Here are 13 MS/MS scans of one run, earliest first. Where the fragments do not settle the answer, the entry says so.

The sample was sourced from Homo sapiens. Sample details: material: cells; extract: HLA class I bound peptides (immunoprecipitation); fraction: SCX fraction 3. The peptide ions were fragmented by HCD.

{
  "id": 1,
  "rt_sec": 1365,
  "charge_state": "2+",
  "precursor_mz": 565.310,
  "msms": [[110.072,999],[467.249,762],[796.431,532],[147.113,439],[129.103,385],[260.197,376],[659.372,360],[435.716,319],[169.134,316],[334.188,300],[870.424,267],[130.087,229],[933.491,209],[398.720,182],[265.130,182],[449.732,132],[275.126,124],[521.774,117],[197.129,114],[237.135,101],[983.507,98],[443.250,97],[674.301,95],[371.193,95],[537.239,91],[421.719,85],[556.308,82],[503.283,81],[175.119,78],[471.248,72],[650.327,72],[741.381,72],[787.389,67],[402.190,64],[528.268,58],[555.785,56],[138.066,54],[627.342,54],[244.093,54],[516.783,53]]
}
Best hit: PVHHGVNQ(+0.98)LK
P(correct): 99%
Modifications: deamidation on Q8
Chemical formula: C50H80N16O14
Calculated mass: 1128.6040 Da
Species: Homo sapiens
Explained peaks: 147.113 = y1 +K, 260.197 = y2 +L, 503.283 = y4 +NQ(+0.98), 659.372 = y6 +GV, 796.431 = y7 +H, 398.720 = y7++, 933.491 = y8 +H, 467.249 = y8++, 516.783 = y9++ +V, 197.129 = b2 +PV, 334.188 = b3 +H, 471.248 = b4 +H, 528.268 = b5 +G, 627.342 = b6 +V, 741.381 = b7 +N, 371.193 = b7++, 870.424 = b8 +Q(+0.98), 435.716 = b8++, 983.507 = b9 +L, 129.103 = y1-H2O, 130.087 = y1-NH3, 169.134 = a2, 443.250 = a4, 556.308 = precursor-H2O++, 237.135 = int(VH), 244.093 = int(NQ(+0.98)), 275.126 = int(HH), 110.072 = Imm-H

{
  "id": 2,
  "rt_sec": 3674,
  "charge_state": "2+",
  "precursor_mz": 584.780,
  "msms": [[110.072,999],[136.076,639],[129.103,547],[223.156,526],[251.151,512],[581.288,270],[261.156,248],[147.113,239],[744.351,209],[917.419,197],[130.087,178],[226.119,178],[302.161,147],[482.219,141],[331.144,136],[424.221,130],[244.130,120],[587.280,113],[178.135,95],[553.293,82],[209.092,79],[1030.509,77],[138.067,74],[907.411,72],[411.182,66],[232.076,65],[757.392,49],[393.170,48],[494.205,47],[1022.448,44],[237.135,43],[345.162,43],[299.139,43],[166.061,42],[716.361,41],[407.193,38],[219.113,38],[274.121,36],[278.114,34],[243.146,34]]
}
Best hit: HLC(+57.02)AVYYNK as its M+1 isotope
P(correct): 90%
Modifications: carbamidomethylation on C3
Chemical formula: C53H78N14O14S
Calculated mass: 1166.5543 Da
Species: Homo sapiens
Explained peaks: 147.113 = y1 +K, 261.156 = y2 +N, 424.221 = y3 +Y, 587.280 = y4 +Y, 757.392 = y6 +AV, 917.419 = y7 +C(+57.02), 1030.509 = y8 +L, 251.151 = b2 +HL, 411.182 = b3 +C(+57.02), 482.219 = b4 +A, 581.288 = b5 +V, 744.351 = b6 +Y, 907.411 = b7 +Y, 129.103 = y1-H2O, 130.087 = y1-NH3, 243.146 = y2-H2O, 244.130 = y2-NH3, 407.193 = y3-NH3, 393.170 = b3-H2O, 223.156 = a2, 553.293 = a5, 716.361 = a6, 232.076 = int(C(+57.02)A), 274.121 = int(LC(+57.02)), 278.114 = int(YN), 331.144 = int(C(+57.02)AV), 345.162 = int(LC(+57.02)A), 494.205 = int(C(+57.02)AVY), 110.072 = Imm-H, 136.076 = Imm-Y

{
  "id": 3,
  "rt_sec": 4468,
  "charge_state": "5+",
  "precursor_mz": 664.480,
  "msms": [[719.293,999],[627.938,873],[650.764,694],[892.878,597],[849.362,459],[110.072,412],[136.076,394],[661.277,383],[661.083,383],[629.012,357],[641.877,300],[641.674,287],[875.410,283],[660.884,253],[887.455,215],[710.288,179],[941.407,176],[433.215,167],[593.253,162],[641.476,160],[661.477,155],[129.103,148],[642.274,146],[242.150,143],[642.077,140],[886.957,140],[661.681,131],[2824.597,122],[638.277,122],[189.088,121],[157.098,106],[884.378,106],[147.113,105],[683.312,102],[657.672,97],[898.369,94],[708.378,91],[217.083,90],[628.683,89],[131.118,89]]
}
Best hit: DGYGRDRDYSDHPSGGSYRDSYESYGNSR
P(correct): 90%
Modifications: none
Chemical formula: C137H192N44O54
Calculated mass: 3317.3631 Da
Explained peaks: 433.215 = y4, 683.312 = y6 +SY, 849.362 = y15++, 892.878 = y16++ +S, 941.407 = y17++ +P, 627.938 = y17+++, 641.476 = y28^5, 593.253 = b10++, 650.764 = b11++ +D, 719.293 = b12++ +H, 710.288 = b12-H2O++, 660.884 = precursor-H2O^5, 189.088 = int(ES-CO), 217.083 = int(ES), 110.072 = Imm-H, 136.076 = Imm-Y, 641.674 = y28^5 iso1, 641.877 = y28^5 iso2, 642.077 = y28^5 iso3, 661.083 = precursor-H2O^5 iso1

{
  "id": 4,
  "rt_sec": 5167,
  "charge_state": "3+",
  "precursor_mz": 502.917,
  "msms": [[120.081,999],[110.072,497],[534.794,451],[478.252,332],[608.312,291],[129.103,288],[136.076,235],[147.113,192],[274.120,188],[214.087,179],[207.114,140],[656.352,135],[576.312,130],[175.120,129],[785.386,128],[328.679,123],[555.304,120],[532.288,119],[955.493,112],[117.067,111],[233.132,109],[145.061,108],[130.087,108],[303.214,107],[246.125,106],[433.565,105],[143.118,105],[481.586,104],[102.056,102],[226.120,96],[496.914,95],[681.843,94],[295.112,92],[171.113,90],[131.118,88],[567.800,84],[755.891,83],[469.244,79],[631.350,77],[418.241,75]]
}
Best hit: GSFM(+15.99)LGLETHDRK
P(correct): 99%
Modifications: oxidation on M4
Chemical formula: C64H103N19O21S
Calculated mass: 1505.7297 Da
Species: Homo sapiens
Explained peaks: 147.113 = y1 +K, 303.214 = y2 +R, 418.241 = y3 +D, 555.304 = y4 +H, 656.352 = y5 +T, 328.679 = y5++, 785.386 = y6 +E, 955.493 = y8 +GL, 478.252 = y8++, 534.794 = y9++ +L, 608.312 = y10++ +M(+15.99), 681.843 = y11++ +F, 145.061 = b2 +GS, 129.103 = y1-H2O, 130.087 = y1-NH3, 469.244 = y8-H2O++, 576.312 = y10-CH4SO++, 274.120 = b3-H2O, 117.067 = a2, 481.586 = precursor-CH4SO+++, 496.914 = precursor-H2O+++, 143.118 = int(LG-CO), 171.113 = int(LG), 295.112 = int(FM(+15.99)), 102.056 = Imm-E, 110.072 = Imm-H, 120.081 = Imm-F

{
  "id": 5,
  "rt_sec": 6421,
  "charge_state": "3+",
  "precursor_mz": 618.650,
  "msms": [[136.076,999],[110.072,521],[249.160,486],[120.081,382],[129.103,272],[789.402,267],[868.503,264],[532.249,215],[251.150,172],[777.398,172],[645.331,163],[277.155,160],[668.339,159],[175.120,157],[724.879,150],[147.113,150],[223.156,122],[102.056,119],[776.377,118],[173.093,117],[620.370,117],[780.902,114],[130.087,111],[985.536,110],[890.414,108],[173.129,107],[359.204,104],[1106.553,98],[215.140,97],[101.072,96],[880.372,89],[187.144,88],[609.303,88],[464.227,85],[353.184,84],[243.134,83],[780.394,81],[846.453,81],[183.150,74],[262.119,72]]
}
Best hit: YLQ(+0.98)LTQSELSSYHRK
P(correct): 99%
Modifications: deamidation on Q3
Chemical formula: C82H128N22O27
Calculated mass: 1852.9319 Da
Species: Homo sapiens
Explained peaks: 147.113 = y1 +K, 777.398 = y6, 1106.553 = y9 +SEL, 668.339 = y11++ +TQ, 724.879 = y12++ +L, 789.402 = y13++ +Q(+0.98), 277.155 = b2 +YL, 776.377 = b13++, 129.103 = y1-H2O, 130.087 = y1-NH3, 609.303 = y10-NH3++, 780.394 = y13-H2O++, 249.160 = a2, 187.144 = int(LT-CO), 215.140 = int(LT), 243.134 = int(LQ(+0.98)), 101.072 = Imm-Q, 102.056 = Imm-E, 110.072 = Imm-H, 136.076 = Imm-Y, 780.902 = y13-H2O++ iso1

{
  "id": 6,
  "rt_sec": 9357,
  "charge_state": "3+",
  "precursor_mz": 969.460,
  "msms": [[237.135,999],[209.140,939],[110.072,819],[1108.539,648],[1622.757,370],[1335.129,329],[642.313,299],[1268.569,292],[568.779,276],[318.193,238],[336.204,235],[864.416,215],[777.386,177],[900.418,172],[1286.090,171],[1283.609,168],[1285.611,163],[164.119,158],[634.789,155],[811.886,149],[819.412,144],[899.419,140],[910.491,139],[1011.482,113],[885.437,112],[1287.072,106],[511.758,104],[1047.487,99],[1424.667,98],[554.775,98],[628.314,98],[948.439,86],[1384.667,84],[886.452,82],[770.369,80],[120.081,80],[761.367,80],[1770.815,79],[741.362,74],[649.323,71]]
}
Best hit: HVVFTAETHNFPTGVC(+57.02)PFSGATTGTGGR as its M+1 isotope
P(correct): 90%
Modifications: carbamidomethylation on C16
Chemical formula: C127H189N37O40S
Calculated mass: 2904.3613 Da
Species: Homo sapiens
Explained peaks: 649.323 = y7, 777.386 = y9 +GA, 864.416 = y10 +S, 1011.482 = y11 +F, 1108.539 = y12 +P, 554.775 = y12++, 1268.569 = y13 +C(+57.02), 634.789 = y13++, 1424.667 = y15 +GV, 1622.757 = y17 +PT, 811.886 = y17++, 1285.611 = y25++, 1335.129 = y26++ +V, 1384.667 = y27++ +V, 237.135 = b2 +HV, 336.204 = b3 +V, 885.437 = b8, 511.758 = b9++ +H, 568.779 = b10++ +N, 1283.609 = b11 +F, 642.313 = b11++, 741.362 = b13++ +PT, 819.412 = b15++ +GV, 899.419 = b16++ +C(+57.02), 318.193 = b3-H2O, 761.367 = b14-NH3++, 209.140 = a2, 110.072 = Imm-H, 120.081 = Imm-F

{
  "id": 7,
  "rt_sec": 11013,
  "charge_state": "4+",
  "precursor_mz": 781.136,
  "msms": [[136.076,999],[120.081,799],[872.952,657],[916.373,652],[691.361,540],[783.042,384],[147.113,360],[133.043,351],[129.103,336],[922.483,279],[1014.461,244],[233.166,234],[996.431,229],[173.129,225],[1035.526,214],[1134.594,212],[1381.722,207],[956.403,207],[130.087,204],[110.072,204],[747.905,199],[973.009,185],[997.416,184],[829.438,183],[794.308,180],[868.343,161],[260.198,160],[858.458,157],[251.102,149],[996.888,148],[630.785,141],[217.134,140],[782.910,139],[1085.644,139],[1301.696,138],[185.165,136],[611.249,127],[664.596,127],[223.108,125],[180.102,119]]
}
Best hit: ANIRDNGDGTYTVSYLPDMSGRYTITIK
P(correct): 90%
Modifications: none
Chemical formula: C135H213N37O46S
Calculated mass: 3120.5186 Da
Species: Homo sapiens
Explained peaks: 147.113 = y1 +K, 260.198 = y2 +I, 1381.722 = y12, 691.361 = y12++, 747.905 = y13++ +L, 829.438 = y14++ +Y, 872.952 = y15++ +S, 922.483 = y16++ +V, 973.009 = y17++ +T, 1014.461 = b10, 129.103 = y1-H2O, 130.087 = y1-NH3, 630.785 = b12-H2O++, 223.108 = int(SY-CO), 251.102 = int(SY), 136.076 = Imm-Y

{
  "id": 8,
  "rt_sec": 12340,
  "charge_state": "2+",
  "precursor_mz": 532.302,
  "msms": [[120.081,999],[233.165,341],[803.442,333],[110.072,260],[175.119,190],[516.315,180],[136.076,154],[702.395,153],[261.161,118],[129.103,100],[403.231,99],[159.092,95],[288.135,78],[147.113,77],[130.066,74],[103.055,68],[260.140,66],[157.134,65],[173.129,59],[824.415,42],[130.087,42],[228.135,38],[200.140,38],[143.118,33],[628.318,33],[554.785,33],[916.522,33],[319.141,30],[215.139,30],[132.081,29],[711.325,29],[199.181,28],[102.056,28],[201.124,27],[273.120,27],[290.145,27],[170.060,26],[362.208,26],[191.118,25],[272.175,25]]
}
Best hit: FLTWILN(+0.98)R
P(correct): 99%
Modifications: deamidation on N7
Chemical formula: C52H78N12O12
Calculated mass: 1062.5862 Da
Species: Homo sapiens
Explained peaks: 175.119 = y1 +R, 290.145 = y2 +N(+0.98), 403.231 = y3 +L, 516.315 = y4 +I, 702.395 = y5 +W, 803.442 = y6 +T, 916.522 = y7 +L, 261.161 = b2 +FL, 362.208 = b3 +T, 273.120 = y2-NH3, 233.165 = a2, 215.139 = int(LT), 260.140 = int(TW-CO), 288.135 = int(TW), 120.081 = Imm-F, 159.092 = Imm-W

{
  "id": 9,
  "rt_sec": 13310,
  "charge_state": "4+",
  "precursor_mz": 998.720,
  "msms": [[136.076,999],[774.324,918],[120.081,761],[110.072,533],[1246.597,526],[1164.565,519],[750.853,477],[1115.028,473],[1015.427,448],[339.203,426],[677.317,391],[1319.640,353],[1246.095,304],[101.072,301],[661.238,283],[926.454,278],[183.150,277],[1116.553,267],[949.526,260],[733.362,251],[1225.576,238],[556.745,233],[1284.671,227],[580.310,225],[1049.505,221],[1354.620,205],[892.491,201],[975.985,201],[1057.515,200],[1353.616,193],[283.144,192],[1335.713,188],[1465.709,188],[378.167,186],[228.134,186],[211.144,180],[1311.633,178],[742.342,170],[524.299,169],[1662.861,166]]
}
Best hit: YDNMHIPGSPLQFYVDYVNC(+57.02)GHVTAYGPGLTHGVVN
P(correct): 60%
Explained peaks: 1246.597 = y23++, 661.238 = b5, 774.324 = b6 +I, 1015.427 = b9 +PGS, 556.745 = b10++ +P, 1225.576 = b11 +L, 1353.616 = b12 +Q, 677.317 = b12++, 750.853 = b13++ +F, 1049.505 = y20-NH3++, 1311.633 = y24-NH3++, 742.342 = b13-NH3++, 183.150 = int(IP-CO), 211.144 = int(IP), 339.203 = int(PLQ), 378.167 = int(YVD), 580.310 = int(PGSPLQ), 101.072 = Imm-Q, 110.072 = Imm-H, 120.081 = Imm-F, 136.076 = Imm-Y, 1354.620 = b12 iso1

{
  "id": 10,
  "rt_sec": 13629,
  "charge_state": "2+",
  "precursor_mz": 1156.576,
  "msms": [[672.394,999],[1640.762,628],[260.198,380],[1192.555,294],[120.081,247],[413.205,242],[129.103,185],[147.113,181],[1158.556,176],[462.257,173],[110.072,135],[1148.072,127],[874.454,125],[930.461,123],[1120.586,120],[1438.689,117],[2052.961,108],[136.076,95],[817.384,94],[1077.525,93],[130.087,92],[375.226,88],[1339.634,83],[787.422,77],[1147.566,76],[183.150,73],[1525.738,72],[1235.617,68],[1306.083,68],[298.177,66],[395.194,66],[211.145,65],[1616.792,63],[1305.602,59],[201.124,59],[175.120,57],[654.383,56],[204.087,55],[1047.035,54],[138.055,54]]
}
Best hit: LRQC(+57.02)C(+57.02)VLFDFVSDPLSDLK
P(correct): 99%
Modifications: carbamidomethylation on C4 and carbamidomethylation on C5
Chemical formula: C102H162N26O31S2
Calculated mass: 2311.1341 Da
Explained peaks: 147.113 = y1 +K, 260.198 = y2 +L, 375.226 = y3 +D, 462.257 = y4 +S, 672.394 = y6 +PL, 787.422 = y7 +D, 874.454 = y8 +S, 1120.586 = y10 +FV, 1235.617 = y11 +D, 817.384 = b6, 930.461 = b7 +L, 1077.525 = b8 +F, 1192.555 = b9 +D, 1339.634 = b10 +F, 1438.689 = b11 +V, 1525.738 = b12 +S, 1640.762 = b13 +D, 2052.961 = b17, 129.103 = y1-H2O, 130.087 = y1-NH3, 654.383 = y6-H2O, 1147.566 = precursor-H2O++, 1148.072 = precursor-NH3++, 183.150 = int(PL-CO), 201.124 = int(LS), 211.145 = int(PL), 298.177 = int(PLS), 413.205 = int(SDPL), 120.081 = Imm-F

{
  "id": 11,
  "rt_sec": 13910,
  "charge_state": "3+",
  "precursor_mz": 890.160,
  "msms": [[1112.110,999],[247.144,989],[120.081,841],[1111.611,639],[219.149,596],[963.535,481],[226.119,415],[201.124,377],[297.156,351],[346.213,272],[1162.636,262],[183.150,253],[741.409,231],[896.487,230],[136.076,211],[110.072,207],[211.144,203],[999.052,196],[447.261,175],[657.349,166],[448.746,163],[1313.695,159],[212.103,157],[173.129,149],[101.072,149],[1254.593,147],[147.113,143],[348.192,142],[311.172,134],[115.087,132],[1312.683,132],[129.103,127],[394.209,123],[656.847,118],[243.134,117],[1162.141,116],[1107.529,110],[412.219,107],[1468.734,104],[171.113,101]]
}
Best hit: VFVTPQAPLEAIQAYLAGHYRVPK
P(correct): 90%
Modifications: none
Chemical formula: C126H194N32O32
Calculated mass: 2667.4537 Da
Species: Homo sapiens
Explained peaks: 147.113 = y1 +K, 963.535 = y17++, 999.052 = y18++ +A, 1111.611 = y20++ +PQ, 1162.141 = y21++ +T, 247.144 = b2 +VF, 346.213 = b3 +V, 447.261 = b4 +T, 129.103 = y1-H2O, 219.149 = a2, 173.129 = int(VT-CO), 183.150 = int(PL-CO), 201.124 = int(VT), 211.144 = int(PL), 226.119 = int(PQ), 243.134 = int(LE), 297.156 = int(PQA), 348.192 = int(FVT), 394.209 = int(PQAP), 101.072 = Imm-Q, 110.072 = Imm-H, 120.081 = Imm-F, 136.076 = Imm-Y, 1112.110 = y20++ iso1, 1162.636 = y21++ iso1

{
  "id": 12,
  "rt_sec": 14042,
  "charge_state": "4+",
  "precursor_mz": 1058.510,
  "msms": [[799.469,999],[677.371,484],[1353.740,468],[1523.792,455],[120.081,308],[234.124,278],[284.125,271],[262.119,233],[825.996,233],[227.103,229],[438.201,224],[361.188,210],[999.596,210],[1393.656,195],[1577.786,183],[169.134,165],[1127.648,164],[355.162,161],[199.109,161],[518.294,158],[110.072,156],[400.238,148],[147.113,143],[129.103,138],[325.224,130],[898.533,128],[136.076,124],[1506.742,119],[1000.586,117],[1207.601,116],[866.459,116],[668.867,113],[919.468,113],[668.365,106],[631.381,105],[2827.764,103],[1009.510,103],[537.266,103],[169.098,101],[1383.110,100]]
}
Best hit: NFVENFC(+57.02)AITGQSLNHVLC(+57.02)NQDSDLPEGATVPALGLSNK as its M+1 isotope
P(correct): 15%
Alternatives: NFVEN(+0.98)FC(+57.02)AITGQSLNHVLC(+57.02)NQDSDLPEGATVPALGLSNK [15%]; NFVENFC(+57.02)AITGQSLN(+0.98)HVLC(+57.02)NQDSDLPEGATVPALGLSNK [15%]; NFVENFC(+57.02)AITGQSLNHVLC(+57.02)N(+0.98)QDSDLPEGATVPALGLSNK [15%]
Explained peaks (best match): 147.113 = y1 +K, 518.294 = y5, 631.381 = y6 +L, 799.469 = y8 +PA, 400.238 = y8++, 898.533 = y9 +V, 999.596 = y10 +T, 1127.648 = y12 +GA, 1353.740 = y14 +PE, 677.371 = y14++, 262.119 = b2 +NF, 361.188 = b3 +V, 129.103 = y1-H2O, 668.365 = y14-H2O++, 668.867 = y14-NH3++, 234.124 = a2, 169.098 = int(PA), 199.109 = int(PE-CO), 227.103 = int(PE), 284.125 = int(PEG), 355.162 = int(PEGA), 110.072 = Imm-H, 120.081 = Imm-F

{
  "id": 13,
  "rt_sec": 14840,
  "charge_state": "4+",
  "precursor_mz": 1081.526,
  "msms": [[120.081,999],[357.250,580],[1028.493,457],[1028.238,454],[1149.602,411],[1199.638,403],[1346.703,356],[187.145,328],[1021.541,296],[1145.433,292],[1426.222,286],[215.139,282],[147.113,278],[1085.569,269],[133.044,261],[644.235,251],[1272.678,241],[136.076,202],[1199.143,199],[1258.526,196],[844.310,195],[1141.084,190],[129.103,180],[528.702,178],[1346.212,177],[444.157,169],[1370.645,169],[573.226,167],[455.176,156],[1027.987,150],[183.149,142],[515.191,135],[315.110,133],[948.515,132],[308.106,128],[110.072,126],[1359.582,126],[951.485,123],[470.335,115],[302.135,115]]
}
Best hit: LTPGC(+57.02)EAEAETEAIC(+57.02)FFVQQFTDM(+15.99)EHNRVLEALLPLK
P(correct): 90%
Modifications: carbamidomethylation on C5, carbamidomethylation on C15 and oxidation on M24
Chemical formula: C190H296N48O61S3
Calculated mass: 4322.0698 Da
Species: Homo sapiens
Explained peaks: 147.113 = y1 +K, 357.250 = y3 +PL, 470.335 = y4 +L, 1021.541 = y17++, 1085.569 = y18++ +Q, 1149.602 = y19++ +Q, 1199.143 = y20++ +V, 1272.678 = y21++ +F, 1346.212 = y22++ +F, 1426.222 = y23++ +C(+57.02), 215.139 = b2 +LT, 1359.582 = b13, 129.103 = y1-H2O, 1141.084 = y19-NH3++, 187.145 = a2, 302.135 = int(AET), 308.106 = int(C(+57.02)F), 315.110 = int(PGC(+57.02)), 444.157 = int(PGC(+57.02)E), 455.176 = int(C(+57.02)FF), 515.191 = int(PGC(+57.02)EA), 644.235 = int(PGC(+57.02)EAE), 110.072 = Imm-H, 120.081 = Imm-F, 133.044 = Imm-C(cam), 1199.638 = y20++ iso1, 1346.703 = y22++ iso1